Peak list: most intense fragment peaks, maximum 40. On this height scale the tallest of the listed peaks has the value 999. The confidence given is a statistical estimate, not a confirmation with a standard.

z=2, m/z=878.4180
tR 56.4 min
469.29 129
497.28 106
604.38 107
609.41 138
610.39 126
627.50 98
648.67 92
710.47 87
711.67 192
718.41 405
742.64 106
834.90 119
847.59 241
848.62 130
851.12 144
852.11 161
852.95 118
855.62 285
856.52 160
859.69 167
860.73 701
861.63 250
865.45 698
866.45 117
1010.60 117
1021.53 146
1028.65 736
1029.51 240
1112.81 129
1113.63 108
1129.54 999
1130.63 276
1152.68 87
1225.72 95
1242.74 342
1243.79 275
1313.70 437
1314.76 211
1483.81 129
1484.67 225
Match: NGTGLALTYFNDNNNK
Estimated confidence: confident, 99%
Modifications: none
Formula: C75H114N22O27
Calculated mass: 1754.8224 Da
Cleavages seen: 8 of 15
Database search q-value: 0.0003
From protein: Uncharacterized protein (SAMN02745229_00017, A0A1M5PKH6)
Location: 316-331
Marked peaks: 604.38 [y5+]; 718.41 [y6+]; 865.45 [y7+]; 1028.65 [y8+]; 1129.54 [y9+]; 1242.74 [y10+]; 1313.70 [y11+]; 1483.81 [y13+]; 742.64 [y13++]; 627.50 [b7+]; 1152.68 [b11+]; 1225.72 [y10-NH3+]; 497.28 [b6-NH3+]; 609.41 [b7-H2O+]; 710.47 [b8-H2O+]; 1021.53 [b10-NH3+]; 1010.60 [a10+ or y8-H2O+]; 866.45 [y7+ M+1]; 1029.51 [y8+ M+1]; 1130.63 [y9+ M+1]; 1243.79 [y10+ M+1]; 1314.76 [y11+ M+1]

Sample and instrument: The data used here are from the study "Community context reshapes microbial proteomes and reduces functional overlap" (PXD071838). Digested with trypsin. Ion dissociation was performed by CID. Fragment m/z values are accurate only to about 0.5.